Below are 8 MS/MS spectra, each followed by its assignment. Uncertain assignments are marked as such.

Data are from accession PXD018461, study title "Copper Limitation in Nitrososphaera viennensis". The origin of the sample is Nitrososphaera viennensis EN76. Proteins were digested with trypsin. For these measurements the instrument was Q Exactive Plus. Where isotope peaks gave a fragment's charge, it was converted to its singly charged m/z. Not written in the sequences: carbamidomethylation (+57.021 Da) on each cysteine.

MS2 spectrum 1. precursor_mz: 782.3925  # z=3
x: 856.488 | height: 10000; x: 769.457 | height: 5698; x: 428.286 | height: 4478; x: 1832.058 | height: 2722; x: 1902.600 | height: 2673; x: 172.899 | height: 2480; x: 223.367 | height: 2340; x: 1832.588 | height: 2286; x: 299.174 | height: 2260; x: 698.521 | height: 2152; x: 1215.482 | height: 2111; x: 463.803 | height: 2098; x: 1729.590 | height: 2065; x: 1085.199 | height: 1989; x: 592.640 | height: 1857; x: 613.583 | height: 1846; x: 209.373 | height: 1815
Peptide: NALECGWTMLEAISGGINPALK, probability 60%
Neutral mass: 2344.156 Da
Explained peaks:
x: 856.488 | height: 10000 | ion: y9; x: 769.457 | height: 5698 | ion: y8; x: 428.286 | height: 4478 | ion: y4; x: 1832.058 | height: 2722 | ion: none; x: 1902.600 | height: 2673 | ion: none; x: 172.899 | height: 2480 | ion: none; x: 223.367 | height: 2340 | ion: none; x: 1832.588 | height: 2286 | ion: none; x: 299.174 | height: 2260 | ion: b3; x: 698.521 | height: 2152 | ion: none; x: 1215.482 | height: 2111 | ion: none; x: 463.803 | height: 2098 | ion: none; x: 1729.590 | height: 2065 | ion: none; x: 1085.199 | height: 1989 | ion: none; x: 592.640 | height: 1857 | ion: none; x: 613.583 | height: 1846 | ion: none; x: 209.373 | height: 1815 | ion: none

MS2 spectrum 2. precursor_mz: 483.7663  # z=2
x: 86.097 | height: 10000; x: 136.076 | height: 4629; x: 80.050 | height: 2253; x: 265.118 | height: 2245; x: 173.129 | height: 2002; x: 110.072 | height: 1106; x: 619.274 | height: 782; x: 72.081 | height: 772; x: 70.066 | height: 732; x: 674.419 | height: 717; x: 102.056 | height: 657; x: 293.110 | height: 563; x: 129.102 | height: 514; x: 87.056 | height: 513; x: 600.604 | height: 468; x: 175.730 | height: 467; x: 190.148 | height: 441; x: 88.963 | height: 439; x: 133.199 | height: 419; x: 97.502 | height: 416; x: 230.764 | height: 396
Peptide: YELVSLSR, probability 60%
Neutral mass: 965.518 Da
Explained peaks:
x: 86.097 | height: 10000 | ion: L/I immonium; x: 136.076 | height: 4629 | ion: Y immonium; x: 80.050 | height: 2253 | ion: none; x: 265.118 | height: 2245 | ion: a2; x: 173.129 | height: 2002 | ion: none; x: 110.072 | height: 1106 | ion: none; x: 619.274 | height: 782 | ion: none; x: 72.081 | height: 772 | ion: V immonium; x: 70.066 | height: 732 | ion: none; x: 674.419 | height: 717 | ion: y6; x: 102.056 | height: 657 | ion: E immonium; x: 293.110 | height: 563 | ion: b2; x: 129.102 | height: 514 | ion: none; x: 87.056 | height: 513 | ion: none; x: 600.604 | height: 468 | ion: none; x: 175.730 | height: 467 | ion: none; x: 190.148 | height: 441 | ion: none; x: 88.963 | height: 439 | ion: none; x: 133.199 | height: 419 | ion: none; x: 97.502 | height: 416 | ion: none; x: 230.764 | height: 396 | ion: none

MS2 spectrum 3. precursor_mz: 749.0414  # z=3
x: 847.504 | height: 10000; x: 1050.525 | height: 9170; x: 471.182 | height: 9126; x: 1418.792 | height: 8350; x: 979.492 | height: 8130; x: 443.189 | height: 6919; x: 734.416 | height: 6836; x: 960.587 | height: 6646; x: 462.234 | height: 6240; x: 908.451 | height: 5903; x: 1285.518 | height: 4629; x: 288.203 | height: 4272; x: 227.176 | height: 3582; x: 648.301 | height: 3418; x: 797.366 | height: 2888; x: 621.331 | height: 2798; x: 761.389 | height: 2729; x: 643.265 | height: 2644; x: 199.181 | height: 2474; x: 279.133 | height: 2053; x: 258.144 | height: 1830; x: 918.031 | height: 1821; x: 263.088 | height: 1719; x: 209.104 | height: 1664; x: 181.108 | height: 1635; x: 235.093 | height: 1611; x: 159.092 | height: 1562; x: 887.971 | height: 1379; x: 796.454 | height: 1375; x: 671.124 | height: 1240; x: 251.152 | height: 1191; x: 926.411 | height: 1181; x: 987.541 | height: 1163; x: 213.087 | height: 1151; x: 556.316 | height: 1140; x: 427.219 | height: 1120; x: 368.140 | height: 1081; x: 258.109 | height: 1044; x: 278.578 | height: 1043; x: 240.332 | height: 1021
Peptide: MMAHPLTDKGLAAFLADWEK, probability 90%
Formula: C102H157N25O28S2 | Precursor error: -2.1 ppm | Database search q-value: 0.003 | Neutral mass: 2244.102 Da | Order not fixed by the main ion series: A3-H4, P5-L11, A16-D17, W18-K20
Explained peaks:
x: 847.504 | height: 10000 | ion: none; x: 1050.525 | height: 9170 | ion: y9; x: 471.182 | height: 9126 | ion: b4; x: 1418.792 | height: 8350 | ion: none; x: 979.492 | height: 8130 | ion: y8; x: 443.189 | height: 6919 | ion: a4; x: 734.416 | height: 6836 | ion: none; x: 960.587 | height: 6646 | ion: none; x: 462.234 | height: 6240 | ion: y3; x: 908.451 | height: 5903 | ion: y7; x: 1285.518 | height: 4629 | ion: none; x: 288.203 | height: 4272 | ion: none; x: 227.176 | height: 3582 | ion: none; x: 648.301 | height: 3418 | ion: y5; x: 797.366 | height: 2888 | ion: none; x: 621.331 | height: 2798 | ion: none; x: 761.389 | height: 2729 | ion: y6; x: 643.265 | height: 2644 | ion: none; x: 199.181 | height: 2474 | ion: none; x: 279.133 | height: 2053 | ion: none; x: 258.144 | height: 1830 | ion: y2-H2O; x: 918.031 | height: 1821 | ion: none; x: 263.088 | height: 1719 | ion: b2; x: 209.104 | height: 1664 | ion: none; x: 181.108 | height: 1635 | ion: none; x: 235.093 | height: 1611 | ion: a2; x: 159.092 | height: 1562 | ion: W immonium; x: 887.971 | height: 1379 | ion: y16++; x: 796.454 | height: 1375 | ion: none; x: 671.124 | height: 1240 | ion: none; x: 251.152 | height: 1191 | ion: none; x: 926.411 | height: 1181 | ion: none; x: 987.541 | height: 1163 | ion: none; x: 213.087 | height: 1151 | ion: none; x: 556.316 | height: 1140 | ion: none; x: 427.219 | height: 1120 | ion: internal PLTD; x: 368.140 | height: 1081 | ion: none; x: 258.109 | height: 1044 | ion: none; x: 278.578 | height: 1043 | ion: none; x: 240.332 | height: 1021 | ion: none

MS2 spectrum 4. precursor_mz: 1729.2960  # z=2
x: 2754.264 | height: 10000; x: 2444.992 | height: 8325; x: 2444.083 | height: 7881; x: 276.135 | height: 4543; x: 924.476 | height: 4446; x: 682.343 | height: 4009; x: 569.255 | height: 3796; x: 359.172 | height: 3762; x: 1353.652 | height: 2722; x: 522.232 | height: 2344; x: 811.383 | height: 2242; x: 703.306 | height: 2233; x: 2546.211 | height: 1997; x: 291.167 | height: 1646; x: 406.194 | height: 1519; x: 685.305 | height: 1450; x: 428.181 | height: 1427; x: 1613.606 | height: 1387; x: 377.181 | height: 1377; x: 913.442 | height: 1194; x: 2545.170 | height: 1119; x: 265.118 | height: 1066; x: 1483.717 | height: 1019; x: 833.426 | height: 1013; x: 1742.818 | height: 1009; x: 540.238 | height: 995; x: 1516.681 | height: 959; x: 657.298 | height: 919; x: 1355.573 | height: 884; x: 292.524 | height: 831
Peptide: FQTYYPITPASDDSEFLESNEVLELYDSGK, probability 90%
Formula: C156H225N33O56 | Precursor error: +0.0 ppm | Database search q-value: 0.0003 | Neutral mass: 3456.577 Da | Order not fixed by the main ion series: F1-Q2, P6-I7, P9-E15, F16-E18, S19-V22, S28-K30
Explained peaks:
x: 2754.264 | height: 10000 | ion: none; x: 2444.992 | height: 8325 | ion: none; x: 2444.083 | height: 7881 | ion: y22; x: 276.135 | height: 4543 | ion: b2; x: 924.476 | height: 4446 | ion: y8; x: 682.343 | height: 4009 | ion: y6; x: 569.255 | height: 3796 | ion: y5; x: 359.172 | height: 3762 | ion: b3-H2O; x: 1353.652 | height: 2722 | ion: y12; x: 522.232 | height: 2344 | ion: b4-H2O; x: 811.383 | height: 2242 | ion: y7; x: 703.306 | height: 2233 | ion: b5; x: 2546.211 | height: 1997 | ion: none; x: 291.167 | height: 1646 | ion: y3; x: 406.194 | height: 1519 | ion: y4; x: 685.305 | height: 1450 | ion: b5-H2O; x: 428.181 | height: 1427 | ion: internal TYY; x: 1613.606 | height: 1387 | ion: none; x: 377.181 | height: 1377 | ion: b3; x: 913.442 | height: 1194 | ion: b7; x: 2545.170 | height: 1119 | ion: y23; x: 265.118 | height: 1066 | ion: internal TY; x: 1483.717 | height: 1019 | ion: none; x: 833.426 | height: 1013 | ion: none; x: 1742.818 | height: 1009 | ion: y15; x: 540.238 | height: 995 | ion: b4; x: 1516.681 | height: 959 | ion: none; x: 657.298 | height: 919 | ion: none; x: 1355.573 | height: 884 | ion: none; x: 292.524 | height: 831 | ion: none

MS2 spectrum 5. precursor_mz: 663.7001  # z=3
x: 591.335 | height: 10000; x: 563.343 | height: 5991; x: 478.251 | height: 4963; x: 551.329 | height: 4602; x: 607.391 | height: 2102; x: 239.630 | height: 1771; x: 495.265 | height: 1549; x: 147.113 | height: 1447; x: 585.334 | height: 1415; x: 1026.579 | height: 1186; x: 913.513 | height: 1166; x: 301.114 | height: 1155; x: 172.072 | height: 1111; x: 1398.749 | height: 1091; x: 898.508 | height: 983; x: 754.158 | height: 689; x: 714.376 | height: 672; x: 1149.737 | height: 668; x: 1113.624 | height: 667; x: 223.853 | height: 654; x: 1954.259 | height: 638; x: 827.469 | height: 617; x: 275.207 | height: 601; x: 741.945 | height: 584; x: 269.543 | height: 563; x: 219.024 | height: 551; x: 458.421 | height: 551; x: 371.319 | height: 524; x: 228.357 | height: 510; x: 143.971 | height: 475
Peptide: RSPHIPSTSINTIHSTLK, probability 90%
Formula: C86H145N27O27 | Precursor error: -0.9 ppm | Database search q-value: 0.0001 | Neutral mass: 1988.078 Da | Order not fixed by the main ion series: R1-H4, P6-T8, N11-I13, H14-L17
Explained peaks:
x: 591.335 | height: 10000 | ion: b5; x: 563.343 | height: 5991 | ion: a5; x: 478.251 | height: 4963 | ion: b4; x: 551.329 | height: 4602 | ion: none; x: 607.391 | height: 2102 | ion: none; x: 239.630 | height: 1771 | ion: b4++; x: 495.265 | height: 1549 | ion: none; x: 147.113 | height: 1447 | ion: y1; x: 585.334 | height: 1415 | ion: y5; x: 1026.579 | height: 1186 | ion: y9; x: 913.513 | height: 1166 | ion: y8; x: 301.114 | height: 1155 | ion: none; x: 172.072 | height: 1111 | ion: none; x: 1398.749 | height: 1091 | ion: y13; x: 898.508 | height: 983 | ion: none; x: 754.158 | height: 689 | ion: none; x: 714.376 | height: 672 | ion: none; x: 1149.737 | height: 668 | ion: none; x: 1113.624 | height: 667 | ion: y10; x: 223.853 | height: 654 | ion: none; x: 1954.259 | height: 638 | ion: none; x: 827.469 | height: 617 | ion: none; x: 275.207 | height: 601 | ion: none; x: 741.945 | height: 584 | ion: none; x: 269.543 | height: 563 | ion: none; x: 219.024 | height: 551 | ion: none; x: 458.421 | height: 551 | ion: none; x: 371.319 | height: 524 | ion: none; x: 228.357 | height: 510 | ion: none; x: 143.971 | height: 475 | ion: none

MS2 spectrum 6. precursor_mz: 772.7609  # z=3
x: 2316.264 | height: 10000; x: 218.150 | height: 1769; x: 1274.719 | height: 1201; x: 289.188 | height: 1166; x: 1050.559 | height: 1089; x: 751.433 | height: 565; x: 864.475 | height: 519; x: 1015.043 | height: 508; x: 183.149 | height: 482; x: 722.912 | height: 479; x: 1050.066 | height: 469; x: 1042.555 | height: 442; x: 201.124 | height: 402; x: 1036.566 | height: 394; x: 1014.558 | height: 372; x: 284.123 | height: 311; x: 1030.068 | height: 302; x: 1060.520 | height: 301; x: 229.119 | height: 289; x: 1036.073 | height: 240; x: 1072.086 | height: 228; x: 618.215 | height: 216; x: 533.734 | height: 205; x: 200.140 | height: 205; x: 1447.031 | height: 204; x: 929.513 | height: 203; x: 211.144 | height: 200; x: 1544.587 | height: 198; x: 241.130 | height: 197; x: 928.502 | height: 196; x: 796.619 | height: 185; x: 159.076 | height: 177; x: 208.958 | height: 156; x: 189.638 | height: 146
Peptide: TRYVISLIRGDGIGPEQTAAAK, probability 90%
Formula: C101H170N30O32 | Precursor error: +0.5 ppm | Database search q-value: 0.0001 | Neutral mass: 2315.261 Da | Order not fixed by the main ion series: T1-R2, Y3-D11, G12-I13, P15-E16, T18-A19, A21-K22
Explained peaks:
x: 2316.264 | height: 10000 | ion: precursor; x: 218.150 | height: 1769 | ion: y2; x: 1274.719 | height: 1201 | ion: b11; x: 289.188 | height: 1166 | ion: y3; x: 1050.559 | height: 1089 | ion: b20++ M+1; x: 751.433 | height: 565 | ion: b14++; x: 864.475 | height: 519 | ion: b16++; x: 1015.043 | height: 508 | ion: none; x: 183.149 | height: 482 | ion: none; x: 722.912 | height: 479 | ion: b13++; x: 1050.066 | height: 469 | ion: b20++; x: 1042.555 | height: 442 | ion: y11; x: 201.124 | height: 402 | ion: y2-NH3; x: 1036.566 | height: 394 | ion: none; x: 1014.558 | height: 372 | ion: b19++; x: 284.123 | height: 311 | ion: internal GPE; x: 1030.068 | height: 302 | ion: y20++; x: 1060.520 | height: 301 | ion: none; x: 229.119 | height: 289 | ion: none; x: 1036.073 | height: 240 | ion: none; x: 1072.086 | height: 228 | ion: none; x: 618.215 | height: 216 | ion: none; x: 533.734 | height: 205 | ion: none; x: 200.140 | height: 205 | ion: y2-H2O; x: 1447.031 | height: 204 | ion: none; x: 929.513 | height: 203 | ion: none; x: 211.144 | height: 200 | ion: none; x: 1544.587 | height: 198 | ion: none; x: 241.130 | height: 197 | ion: b2-NH3; x: 928.502 | height: 196 | ion: b17++; x: 796.619 | height: 185 | ion: none; x: 159.076 | height: 177 | ion: none; x: 208.958 | height: 156 | ion: none; x: 189.638 | height: 146 | ion: none

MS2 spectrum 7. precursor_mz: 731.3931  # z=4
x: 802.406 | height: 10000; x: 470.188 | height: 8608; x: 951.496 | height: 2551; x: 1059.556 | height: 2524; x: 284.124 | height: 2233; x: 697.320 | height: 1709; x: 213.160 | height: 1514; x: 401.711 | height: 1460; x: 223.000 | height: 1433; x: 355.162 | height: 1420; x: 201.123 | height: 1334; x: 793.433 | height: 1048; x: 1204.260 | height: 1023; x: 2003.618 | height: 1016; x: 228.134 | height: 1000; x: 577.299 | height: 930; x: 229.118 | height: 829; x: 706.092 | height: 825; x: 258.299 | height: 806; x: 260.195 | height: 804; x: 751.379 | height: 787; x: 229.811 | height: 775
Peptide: VLPADADINIDSIVEGLKGSIPQGMELK, probability 60%
Neutral mass: 2921.543 Da
Explained peaks:
x: 802.406 | height: 10000 | ion: y7; x: 470.188 | height: 8608 | ion: internal PADAD; x: 951.496 | height: 2551 | ion: none; x: 1059.556 | height: 2524 | ion: y10; x: 284.124 | height: 2233 | ion: internal PAD; x: 697.320 | height: 1709 | ion: none; x: 213.160 | height: 1514 | ion: b2; x: 401.711 | height: 1460 | ion: y7++; x: 223.000 | height: 1433 | ion: none; x: 355.162 | height: 1420 | ion: internal PADA; x: 201.123 | height: 1334 | ion: internal SI; x: 793.433 | height: 1048 | ion: y15++; x: 1204.260 | height: 1023 | ion: none; x: 2003.618 | height: 1016 | ion: none; x: 228.134 | height: 1000 | ion: internal IN; x: 577.299 | height: 930 | ion: y5; x: 229.118 | height: 829 | ion: internal DI; x: 706.092 | height: 825 | ion: none; x: 258.299 | height: 806 | ion: none; x: 260.195 | height: 804 | ion: y2; x: 751.379 | height: 787 | ion: none; x: 229.811 | height: 775 | ion: none

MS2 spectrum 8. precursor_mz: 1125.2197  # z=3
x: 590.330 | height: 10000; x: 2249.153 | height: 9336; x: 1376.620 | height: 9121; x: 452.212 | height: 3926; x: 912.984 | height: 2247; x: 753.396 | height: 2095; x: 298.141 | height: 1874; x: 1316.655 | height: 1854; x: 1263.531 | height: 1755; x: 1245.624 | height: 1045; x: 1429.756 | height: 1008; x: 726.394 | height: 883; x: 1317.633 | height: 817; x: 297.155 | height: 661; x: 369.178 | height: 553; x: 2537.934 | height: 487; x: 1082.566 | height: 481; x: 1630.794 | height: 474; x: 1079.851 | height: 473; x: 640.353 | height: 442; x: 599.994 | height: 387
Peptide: VFQWHGDTYELPEAATVLAYTDLYPQAFK, probability 90%
Formula: C160H225N35O46 | Precursor error: +0.9 ppm | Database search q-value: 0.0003 | Neutral mass: 3372.637 Da | Order not fixed by the main ion series: V1-E10, P12-V17, T21-L23, P25-K29
Explained peaks:
x: 590.330 | height: 10000 | ion: y5; x: 2249.153 | height: 9336 | ion: none; x: 1376.620 | height: 9121 | ion: b11; x: 452.212 | height: 3926 | ion: none; x: 912.984 | height: 2247 | ion: none; x: 753.396 | height: 2095 | ion: y6; x: 298.141 | height: 1874 | ion: internal PEA; x: 1316.655 | height: 1854 | ion: y11; x: 1263.531 | height: 1755 | ion: b10; x: 1245.624 | height: 1045 | ion: y10; x: 1429.756 | height: 1008 | ion: y12; x: 726.394 | height: 883 | ion: none; x: 1317.633 | height: 817 | ion: none; x: 297.155 | height: 661 | ion: internal PQA; x: 369.178 | height: 553 | ion: b6-H2O++; x: 2537.934 | height: 487 | ion: none; x: 1082.566 | height: 481 | ion: y9; x: 1630.794 | height: 474 | ion: none; x: 1079.851 | height: 473 | ion: none; x: 640.353 | height: 442 | ion: none; x: 599.994 | height: 387 | ion: none